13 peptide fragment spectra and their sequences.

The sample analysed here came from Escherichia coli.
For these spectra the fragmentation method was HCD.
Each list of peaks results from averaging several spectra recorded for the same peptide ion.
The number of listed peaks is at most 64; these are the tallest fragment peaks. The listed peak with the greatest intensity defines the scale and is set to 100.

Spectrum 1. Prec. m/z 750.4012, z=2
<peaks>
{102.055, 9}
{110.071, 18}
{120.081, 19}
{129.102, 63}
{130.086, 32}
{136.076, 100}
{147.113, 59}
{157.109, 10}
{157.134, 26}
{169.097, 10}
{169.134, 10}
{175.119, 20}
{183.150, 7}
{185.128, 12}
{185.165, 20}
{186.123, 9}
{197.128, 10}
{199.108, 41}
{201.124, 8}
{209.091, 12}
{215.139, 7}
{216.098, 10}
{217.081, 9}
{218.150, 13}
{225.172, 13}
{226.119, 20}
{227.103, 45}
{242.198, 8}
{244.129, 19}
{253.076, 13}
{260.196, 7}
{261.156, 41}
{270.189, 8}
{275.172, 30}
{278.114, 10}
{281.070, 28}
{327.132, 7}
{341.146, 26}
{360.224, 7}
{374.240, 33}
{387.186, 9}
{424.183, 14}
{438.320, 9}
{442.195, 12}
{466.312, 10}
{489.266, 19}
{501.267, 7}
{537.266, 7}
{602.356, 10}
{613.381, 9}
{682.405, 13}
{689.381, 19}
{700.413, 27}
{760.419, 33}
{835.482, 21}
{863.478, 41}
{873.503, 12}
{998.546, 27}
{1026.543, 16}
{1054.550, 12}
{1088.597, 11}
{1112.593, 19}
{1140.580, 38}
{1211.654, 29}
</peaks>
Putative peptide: LAPEN(deam)TLASIDVGAK
Confidence: very strong
Monoisotopic mass: 1498.7879 Da
Labelled peaks:
102.055 imm. E
129.102 y1-H2O
130.086 y1-NH3
147.113 y1
157.134 a2
185.128 b2
201.124 y2-NH3
218.150 y2
275.172 y3
374.240 y4
387.186 int(ASID)
489.266 y5
602.356 y6
689.381 y7
760.419 y8
873.503 y9
Likely also present: RIPVFSYYNVNK/2 at m/z 750.40, with y2 261.156, b2 270.189, y3 360.224, b4 466.312, b5 613.381, b6 700.413, b7 863.478, b8 1026.543, b9 1140.580

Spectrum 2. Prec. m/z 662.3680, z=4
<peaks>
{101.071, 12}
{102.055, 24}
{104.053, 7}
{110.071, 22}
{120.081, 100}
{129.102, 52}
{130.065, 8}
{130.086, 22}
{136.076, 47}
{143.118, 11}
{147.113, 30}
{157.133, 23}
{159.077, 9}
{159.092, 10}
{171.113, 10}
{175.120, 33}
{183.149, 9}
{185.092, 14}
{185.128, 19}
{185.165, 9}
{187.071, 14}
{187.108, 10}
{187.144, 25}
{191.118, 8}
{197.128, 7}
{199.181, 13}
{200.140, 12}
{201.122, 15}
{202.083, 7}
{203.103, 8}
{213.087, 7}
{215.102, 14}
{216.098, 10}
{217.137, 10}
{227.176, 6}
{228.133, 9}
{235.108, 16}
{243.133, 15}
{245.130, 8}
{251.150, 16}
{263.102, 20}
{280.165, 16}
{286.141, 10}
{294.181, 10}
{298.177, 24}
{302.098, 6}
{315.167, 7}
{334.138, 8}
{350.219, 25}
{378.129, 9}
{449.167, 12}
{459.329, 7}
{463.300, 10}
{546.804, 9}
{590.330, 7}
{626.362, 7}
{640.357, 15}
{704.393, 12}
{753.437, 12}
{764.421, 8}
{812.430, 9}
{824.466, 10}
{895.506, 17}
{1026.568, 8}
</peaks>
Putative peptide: LHVIYGESNILTTITNIKDNIFK
Confidence: strong
Monoisotopic mass: 2645.4429 Da
Labelled peaks:
102.055 imm. E
110.071 imm. H
120.081 imm. F
129.102 y1-H2O
130.086 y1-NH3
136.076 imm. Y
147.113 y1
251.150 b2
294.181 y2
315.167 int(SNI)
350.219 b3
463.300 b4
546.804 y9^2
626.362 b5
704.393 y12^2
764.421 y6
812.430 b7

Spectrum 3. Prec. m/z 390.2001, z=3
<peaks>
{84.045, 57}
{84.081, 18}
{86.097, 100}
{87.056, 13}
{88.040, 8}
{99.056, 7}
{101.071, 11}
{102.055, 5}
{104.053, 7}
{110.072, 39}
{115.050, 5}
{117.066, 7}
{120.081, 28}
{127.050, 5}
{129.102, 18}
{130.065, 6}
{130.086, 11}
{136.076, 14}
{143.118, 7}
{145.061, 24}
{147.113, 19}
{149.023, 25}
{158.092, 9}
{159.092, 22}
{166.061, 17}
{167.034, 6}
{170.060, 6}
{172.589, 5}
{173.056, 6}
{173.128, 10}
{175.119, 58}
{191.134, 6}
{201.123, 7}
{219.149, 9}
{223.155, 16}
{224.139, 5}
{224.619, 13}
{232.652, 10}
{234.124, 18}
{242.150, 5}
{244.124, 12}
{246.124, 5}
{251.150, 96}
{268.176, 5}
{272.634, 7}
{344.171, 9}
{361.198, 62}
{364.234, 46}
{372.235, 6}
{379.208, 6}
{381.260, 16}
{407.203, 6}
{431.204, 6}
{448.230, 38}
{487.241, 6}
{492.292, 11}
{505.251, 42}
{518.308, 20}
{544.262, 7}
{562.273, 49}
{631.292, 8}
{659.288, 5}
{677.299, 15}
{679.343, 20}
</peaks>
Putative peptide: LHLQN(deam)GGSWR
Confidence: very strong
Monoisotopic mass: 1167.5785 Da
Labelled peaks:
84.045 imm. Q-NH3
86.097 imm. L/I
87.056 int(GG-CO)
101.071 imm. Q
110.072 imm. H
115.050 int(GG)
117.066 int(GS-CO)
127.050 int(GS-H2O)
145.061 int(GS)
158.092 y1-NH3
159.092 imm. W
172.589 y2-NH3^2
173.056 int(N(deam)G)
175.119 y1
223.155 a2
224.619 y3^2
242.150 int(LQ)
244.124 y4-H2O^2
251.150 b2
272.634 y5-H2O^2
344.171 y2-NH3
361.198 y2
364.234 b3
379.208 int(HLQ)
431.204 y3-NH3
448.230 y3
487.241 y4-H2O
492.292 b4
505.251 y4
544.262 y5-H2O
562.273 y5
659.288 y6-H2O
677.299 y6

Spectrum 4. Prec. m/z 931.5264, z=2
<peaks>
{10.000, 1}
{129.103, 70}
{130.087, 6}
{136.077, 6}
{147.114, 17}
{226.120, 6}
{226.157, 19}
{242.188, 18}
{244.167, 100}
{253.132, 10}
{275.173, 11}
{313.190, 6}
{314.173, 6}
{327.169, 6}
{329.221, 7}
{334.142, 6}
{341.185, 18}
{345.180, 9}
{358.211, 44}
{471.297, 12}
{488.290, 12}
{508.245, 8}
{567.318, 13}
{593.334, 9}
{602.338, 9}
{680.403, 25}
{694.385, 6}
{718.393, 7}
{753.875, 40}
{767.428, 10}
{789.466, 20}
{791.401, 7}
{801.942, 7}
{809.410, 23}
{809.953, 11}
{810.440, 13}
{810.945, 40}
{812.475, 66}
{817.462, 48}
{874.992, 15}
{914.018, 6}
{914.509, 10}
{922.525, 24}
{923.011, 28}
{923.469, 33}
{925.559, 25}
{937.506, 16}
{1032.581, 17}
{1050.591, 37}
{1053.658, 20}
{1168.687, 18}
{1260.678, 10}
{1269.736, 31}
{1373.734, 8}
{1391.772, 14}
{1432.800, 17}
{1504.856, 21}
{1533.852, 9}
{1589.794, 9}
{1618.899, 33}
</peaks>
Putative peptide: LKSTYTDKLPLMINPK
Confidence: very strong
Monoisotopic mass: 1861.0383 Da
Labelled peaks:
129.103 y1-H2O
130.087 y1-NH3
136.077 imm. Y
147.114 y1
226.157 y2-H2O
242.188 b2
244.167 y2
327.169 int(TDK-H2O)
329.221 b3
341.185 y3-NH3
345.180 int(TDK)
358.211 y3
471.297 y4
508.245 int(YTDK)
593.334 b5
602.338 y5
694.385 b6
767.428 y13^2
791.401 b7-H2O
801.942 y14-H2O^2
809.410 b7
809.953 b14^2
810.945 y14^2
812.475 y7
874.992 y15^2
922.525 prec-H2O^2
923.011 prec-H2O^2 iso1
925.559 y8
937.506 b8
1032.581 b9-H2O
1050.591 b9
1053.658 y9
1168.687 y10
1269.736 y11
1391.772 b12
1432.800 y12
1504.856 b13
1533.852 y13
1618.899 b14

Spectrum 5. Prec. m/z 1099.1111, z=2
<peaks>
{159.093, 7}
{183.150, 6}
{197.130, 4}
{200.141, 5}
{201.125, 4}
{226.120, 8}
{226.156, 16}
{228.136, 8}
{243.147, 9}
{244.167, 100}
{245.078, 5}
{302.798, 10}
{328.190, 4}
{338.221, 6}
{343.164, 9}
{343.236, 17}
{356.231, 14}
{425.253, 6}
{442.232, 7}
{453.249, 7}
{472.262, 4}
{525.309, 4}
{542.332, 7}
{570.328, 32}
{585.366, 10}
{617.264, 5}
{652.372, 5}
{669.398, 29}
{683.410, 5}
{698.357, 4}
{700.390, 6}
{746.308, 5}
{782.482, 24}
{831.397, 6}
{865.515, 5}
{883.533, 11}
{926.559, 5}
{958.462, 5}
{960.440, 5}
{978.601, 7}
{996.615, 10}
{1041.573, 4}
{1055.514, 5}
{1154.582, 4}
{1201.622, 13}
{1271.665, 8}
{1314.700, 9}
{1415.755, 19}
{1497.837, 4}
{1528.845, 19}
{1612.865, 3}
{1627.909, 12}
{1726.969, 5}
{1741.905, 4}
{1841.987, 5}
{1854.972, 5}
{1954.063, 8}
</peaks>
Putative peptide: KNIDVVLTIC(cam)DLLDEIVPK
Confidence: very strong
Monoisotopic mass: 2196.2076 Da
Labelled peaks:
197.130 int(VP)
200.141 int(NI-CO)
226.120 b2-NH3
226.156 y2-H2O
228.136 int(NI)
243.147 b2
244.167 y2
245.078 int(DE)
328.190 int(IDV)
338.221 b3-H2O
343.164 int(NID)
343.236 y3
356.231 b3
442.232 int(NIDV)
453.249 b4-H2O
542.332 a5
570.328 b5
585.366 y5
652.372 b6-NH3
669.398 b6
700.390 y6
782.482 b7
865.515 b8-H2O
883.533 b8
926.559 y8
978.601 b9-H2O
996.615 b9
1201.622 y10
1271.665 b11
1314.700 y11
1415.755 y12
1497.837 b13
1528.845 y13
1612.865 b14
1627.909 y14
1726.969 y15
1741.905 b15
1841.987 y16
1954.063 b17

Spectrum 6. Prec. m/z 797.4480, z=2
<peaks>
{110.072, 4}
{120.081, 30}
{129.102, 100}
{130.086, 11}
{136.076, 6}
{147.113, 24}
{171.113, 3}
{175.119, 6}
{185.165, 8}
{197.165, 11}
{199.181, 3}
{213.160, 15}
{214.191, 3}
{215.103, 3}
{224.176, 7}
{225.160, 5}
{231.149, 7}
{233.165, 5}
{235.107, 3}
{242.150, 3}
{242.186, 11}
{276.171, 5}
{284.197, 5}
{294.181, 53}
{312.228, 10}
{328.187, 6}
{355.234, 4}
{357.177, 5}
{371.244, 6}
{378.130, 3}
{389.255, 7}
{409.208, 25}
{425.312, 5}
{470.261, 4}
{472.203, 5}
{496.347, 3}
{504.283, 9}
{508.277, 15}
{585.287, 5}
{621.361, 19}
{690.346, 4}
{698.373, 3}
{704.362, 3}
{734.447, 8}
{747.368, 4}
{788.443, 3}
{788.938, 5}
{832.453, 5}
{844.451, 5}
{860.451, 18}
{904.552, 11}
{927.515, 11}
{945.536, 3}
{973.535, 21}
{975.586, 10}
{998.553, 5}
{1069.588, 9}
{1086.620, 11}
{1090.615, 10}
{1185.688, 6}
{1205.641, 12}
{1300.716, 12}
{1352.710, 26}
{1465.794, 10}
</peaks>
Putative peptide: KLFDDAGLILVDFK
Confidence: very strong
Monoisotopic mass: 1592.8814 Da
Labelled peaks:
120.081 imm. F
129.102 y1-H2O
130.086 y1-NH3
147.113 y1
171.113 int(GL)
185.165 int(LV-CO)
213.160 int(LV)
214.191 a2
215.103 int(VD)
224.176 b2-H2O
225.160 b2-NH3
242.150 int(AGL)
242.186 b2
276.171 y2-H2O
284.197 int(GLI)
294.181 y2
328.187 int(LVD)
355.234 int(AGLI)
357.177 int(DAGL)
371.244 b3-H2O
378.130 int(FDD)
389.255 b3
409.208 y3
504.283 b4
508.277 y4
621.361 y5
690.346 b6
734.447 y6
747.368 b7
788.443 prec-H2O^2
788.938 prec-NH3^2
832.453 a8
860.451 b8
904.552 y8
945.536 a9
973.535 b9
975.586 y9
1069.588 b10-NH3
1086.620 b10
1090.615 y10
1185.688 b11
1205.641 y11
1300.716 b12
1352.710 y12
1465.794 y13

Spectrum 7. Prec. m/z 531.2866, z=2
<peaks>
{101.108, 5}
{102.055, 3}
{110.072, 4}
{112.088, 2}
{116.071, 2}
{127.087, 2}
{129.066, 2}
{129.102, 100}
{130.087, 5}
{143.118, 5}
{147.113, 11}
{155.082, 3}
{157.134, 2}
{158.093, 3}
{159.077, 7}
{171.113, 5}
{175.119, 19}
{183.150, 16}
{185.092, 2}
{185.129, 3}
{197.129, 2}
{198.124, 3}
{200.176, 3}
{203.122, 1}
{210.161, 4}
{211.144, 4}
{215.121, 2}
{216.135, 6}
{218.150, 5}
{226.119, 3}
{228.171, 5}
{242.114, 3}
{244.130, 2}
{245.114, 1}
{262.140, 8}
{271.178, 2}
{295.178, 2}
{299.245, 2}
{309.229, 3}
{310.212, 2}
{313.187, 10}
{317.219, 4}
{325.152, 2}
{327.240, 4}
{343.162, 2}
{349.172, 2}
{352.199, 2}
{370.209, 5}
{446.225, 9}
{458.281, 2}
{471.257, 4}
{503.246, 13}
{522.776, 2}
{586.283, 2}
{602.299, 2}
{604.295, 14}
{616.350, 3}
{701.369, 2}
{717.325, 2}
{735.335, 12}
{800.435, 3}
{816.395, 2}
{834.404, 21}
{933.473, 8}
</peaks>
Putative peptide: KVVMTGPSKD
Confidence: very strong
Monoisotopic mass: 1060.5587 Da
Labelled peaks:
101.108 a1
200.176 a2
210.161 b2-H2O
211.144 b2-NH3
228.171 b2
242.114 int(GPS)
244.130 y2-H2O
245.114 y2-NH3
262.140 y2
295.178 int(PSK-H2O)
299.245 a3
309.229 b3-H2O
310.212 b3-NH3
313.187 int(PSK)
327.240 b3
343.162 int(TGPS)
349.172 y3
370.209 int(GPSK)
446.225 y4
458.281 b4
503.246 y5
522.776 prec-NH3^2
586.283 y6-H2O
604.295 y6
616.350 b6
717.325 y7-H2O
735.335 y7
800.435 b8
816.395 y8-H2O
834.404 y8
933.473 y9

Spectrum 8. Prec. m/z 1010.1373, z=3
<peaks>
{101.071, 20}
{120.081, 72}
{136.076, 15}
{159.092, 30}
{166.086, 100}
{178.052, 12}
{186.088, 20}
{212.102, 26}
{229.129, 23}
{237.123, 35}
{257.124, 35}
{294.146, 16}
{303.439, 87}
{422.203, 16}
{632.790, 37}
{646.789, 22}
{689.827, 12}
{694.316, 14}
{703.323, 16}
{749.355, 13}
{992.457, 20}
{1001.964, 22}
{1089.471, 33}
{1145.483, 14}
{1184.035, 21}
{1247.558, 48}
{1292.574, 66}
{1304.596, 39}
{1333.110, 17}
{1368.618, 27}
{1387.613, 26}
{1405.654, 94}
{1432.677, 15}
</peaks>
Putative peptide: LGWSQYHDTGFIPNNGPTHENQLGAGAF
Confidence: strong
Monoisotopic mass: 3027.3900 Da
Labelled peaks:
101.071 imm. Q
120.081 imm. F
136.076 imm. Y
159.092 imm. W
166.086 y1
186.088 int(GAG)
212.102 int(PN)
237.123 y2
257.124 int(GAGA)
294.146 y3
422.203 y5
646.789 b11^2
694.316 b12-H2O^2
703.323 b12^2
1145.483 b10
1247.558 b22^2
1292.574 b11
1405.654 b12

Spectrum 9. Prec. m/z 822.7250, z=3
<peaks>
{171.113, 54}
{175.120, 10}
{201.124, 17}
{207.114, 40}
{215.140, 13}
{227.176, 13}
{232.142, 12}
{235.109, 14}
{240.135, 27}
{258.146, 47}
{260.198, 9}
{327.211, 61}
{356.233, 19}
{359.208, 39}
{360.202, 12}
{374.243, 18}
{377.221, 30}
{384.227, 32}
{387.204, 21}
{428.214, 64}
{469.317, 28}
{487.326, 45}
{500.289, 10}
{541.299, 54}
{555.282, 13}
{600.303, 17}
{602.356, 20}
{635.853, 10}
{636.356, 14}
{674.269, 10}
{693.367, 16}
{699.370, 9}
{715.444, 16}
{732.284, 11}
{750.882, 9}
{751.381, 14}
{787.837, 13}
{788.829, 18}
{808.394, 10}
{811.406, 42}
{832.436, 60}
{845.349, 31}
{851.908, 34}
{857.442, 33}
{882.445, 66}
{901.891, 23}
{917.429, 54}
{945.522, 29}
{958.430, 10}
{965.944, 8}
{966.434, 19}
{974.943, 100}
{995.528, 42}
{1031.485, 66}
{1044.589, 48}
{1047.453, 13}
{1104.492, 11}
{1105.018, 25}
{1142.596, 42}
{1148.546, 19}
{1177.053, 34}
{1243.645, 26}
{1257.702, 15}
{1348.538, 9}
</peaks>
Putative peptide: LGSFLDMSDDDRDFHIDINIK
Confidence: very strong
Monoisotopic mass: 2465.1533 Da
Labelled peaks:
171.113 b2
240.135 b3-H2O
258.146 b3
260.198 y2
356.233 y3-H2O
374.243 y3
387.204 b4-H2O
469.317 y4-H2O
487.326 y4
500.289 y8^2
602.356 y5
635.853 y10^2
636.356 y10^2 iso1
693.367 y11^2
715.444 y6
750.882 y12^2
751.381 y12^2 iso1
808.394 y13^2
851.908 y14^2
917.429 y15^2
965.944 y16-H2O^2
966.434 b9
974.943 y16^2
1031.485 y17^2
1105.018 y18^2
1148.546 y19^2
1177.053 y20^2

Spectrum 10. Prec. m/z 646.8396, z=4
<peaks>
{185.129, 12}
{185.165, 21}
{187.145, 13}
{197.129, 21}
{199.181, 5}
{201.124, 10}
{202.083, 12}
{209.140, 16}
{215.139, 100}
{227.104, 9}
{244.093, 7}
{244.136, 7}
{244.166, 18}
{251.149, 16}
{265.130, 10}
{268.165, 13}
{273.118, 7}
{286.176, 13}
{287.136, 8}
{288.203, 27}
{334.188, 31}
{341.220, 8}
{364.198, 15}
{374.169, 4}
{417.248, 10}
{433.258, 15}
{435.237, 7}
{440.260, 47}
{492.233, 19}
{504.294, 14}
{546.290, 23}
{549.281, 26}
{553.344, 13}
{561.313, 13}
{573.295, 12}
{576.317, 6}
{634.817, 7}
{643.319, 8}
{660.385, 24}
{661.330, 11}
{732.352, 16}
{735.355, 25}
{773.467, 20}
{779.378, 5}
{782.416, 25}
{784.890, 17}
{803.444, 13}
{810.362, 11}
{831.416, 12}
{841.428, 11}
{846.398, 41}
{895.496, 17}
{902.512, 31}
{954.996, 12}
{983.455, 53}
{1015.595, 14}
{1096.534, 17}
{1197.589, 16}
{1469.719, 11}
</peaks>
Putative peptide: LEPVHVAGVLVSN(deam)ATLHNADEIER
Confidence: very strong
Monoisotopic mass: 2583.3293 Da
Labelled peaks:
215.139 a2
268.165 int(ATL-H2O)
286.176 int(ATL)
287.136 y2-NH3
334.188 int(PVH)
341.220 int(AGVL)
417.248 y3
433.258 int(PVHV)
492.233 y8^2
504.294 int(PVHVA)
546.290 y4
561.313 int(PVHVAG)
576.317 b5
634.817 y11^2
732.352 y6
803.444 b8
846.398 y7
902.512 b9
983.455 y8
1015.595 b10
1096.534 y9
1197.589 y10

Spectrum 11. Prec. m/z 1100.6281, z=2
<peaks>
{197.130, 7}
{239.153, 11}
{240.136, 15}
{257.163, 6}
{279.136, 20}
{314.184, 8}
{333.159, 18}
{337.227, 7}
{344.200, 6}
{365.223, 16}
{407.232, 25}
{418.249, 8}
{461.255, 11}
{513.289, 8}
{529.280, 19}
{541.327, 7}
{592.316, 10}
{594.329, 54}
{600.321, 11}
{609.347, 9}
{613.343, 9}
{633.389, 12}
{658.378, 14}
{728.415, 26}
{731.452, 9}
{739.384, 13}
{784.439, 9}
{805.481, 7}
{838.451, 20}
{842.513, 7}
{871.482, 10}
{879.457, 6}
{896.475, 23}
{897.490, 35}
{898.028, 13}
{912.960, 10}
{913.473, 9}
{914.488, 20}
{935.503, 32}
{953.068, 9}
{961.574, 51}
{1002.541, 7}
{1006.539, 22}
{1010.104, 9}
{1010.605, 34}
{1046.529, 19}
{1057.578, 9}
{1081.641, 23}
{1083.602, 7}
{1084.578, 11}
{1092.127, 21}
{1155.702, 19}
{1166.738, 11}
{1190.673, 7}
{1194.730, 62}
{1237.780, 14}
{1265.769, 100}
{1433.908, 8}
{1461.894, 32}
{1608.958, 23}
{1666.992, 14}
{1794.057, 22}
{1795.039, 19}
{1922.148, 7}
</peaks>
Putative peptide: KQLREELLAIAPVFGQKPY
Confidence: very strong
Monoisotopic mass: 2199.2416 Da
Labelled peaks:
197.130 int(PV)
239.153 b2-H2O
240.136 b2-NH3
257.163 b2
279.136 y2
314.184 int(GQK)
333.159 int(FGQ)
344.200 int(PVF)
407.232 y3
461.255 int(FGQK)
529.280 int(PVFGQ)
541.327 b9^2
592.316 y5
633.389 b11^2
731.452 b13^2
739.384 y6
784.439 b6
838.451 y7
935.503 y8
953.068 b17-NH3^2
961.574 b17^2
1006.539 y9
1010.104 b18^2
1010.605 b8
1081.641 b9
1092.127 prec-NH3^2
1166.738 a10
1190.673 y11
1194.730 b10
1237.780 a11
1265.769 b11
1433.908 a13
1461.894 b13
1608.958 b14
1794.057 b16
1795.039 b16 iso1
1922.148 b17

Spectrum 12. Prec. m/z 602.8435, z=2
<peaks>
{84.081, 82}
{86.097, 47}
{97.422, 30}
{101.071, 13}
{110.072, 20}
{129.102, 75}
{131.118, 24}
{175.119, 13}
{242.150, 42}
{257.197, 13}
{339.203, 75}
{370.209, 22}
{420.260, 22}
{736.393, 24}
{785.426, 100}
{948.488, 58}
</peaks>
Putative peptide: KKYPQAQVSR
Confidence: strong
Monoisotopic mass: 1203.6724 Da
Labelled peaks:
84.081 imm. K-NH3
101.071 imm. Q
175.119 y1
257.197 b2
420.260 b3
785.426 y7
948.488 y8

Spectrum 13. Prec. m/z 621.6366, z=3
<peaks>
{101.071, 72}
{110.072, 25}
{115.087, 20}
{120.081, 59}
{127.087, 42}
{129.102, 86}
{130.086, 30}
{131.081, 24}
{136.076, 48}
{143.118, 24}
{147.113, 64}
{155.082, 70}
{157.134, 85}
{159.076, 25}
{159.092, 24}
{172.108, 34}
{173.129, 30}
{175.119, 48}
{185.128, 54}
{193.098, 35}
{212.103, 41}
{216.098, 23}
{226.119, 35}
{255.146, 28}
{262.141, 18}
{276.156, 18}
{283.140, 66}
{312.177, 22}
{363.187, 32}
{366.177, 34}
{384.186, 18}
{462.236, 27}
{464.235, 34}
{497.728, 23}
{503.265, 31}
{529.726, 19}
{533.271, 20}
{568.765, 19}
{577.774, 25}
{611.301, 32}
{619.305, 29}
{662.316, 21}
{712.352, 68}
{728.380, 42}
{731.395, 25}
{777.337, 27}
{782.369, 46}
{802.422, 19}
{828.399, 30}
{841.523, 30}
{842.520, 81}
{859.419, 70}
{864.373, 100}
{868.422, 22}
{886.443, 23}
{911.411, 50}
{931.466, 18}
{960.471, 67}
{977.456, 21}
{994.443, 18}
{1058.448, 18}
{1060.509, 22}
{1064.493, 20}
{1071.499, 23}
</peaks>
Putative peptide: KIC(cam)TPQASLSDEAWEK
Confidence: very strong
Monoisotopic mass: 1861.8880 Da
Labelled peaks:
101.071 imm. Q
129.102 y1-H2O
130.086 y1-NH3
147.113 y1
159.092 imm. W
193.098 b3-NH3^2
276.156 y2
384.186 int(PQAS)
462.236 y3
503.265 b4
533.271 y4
662.316 y5
728.380 b6
777.337 y6
864.373 y7
868.422 b8-H2O
886.443 b8
977.456 y8
1064.493 y9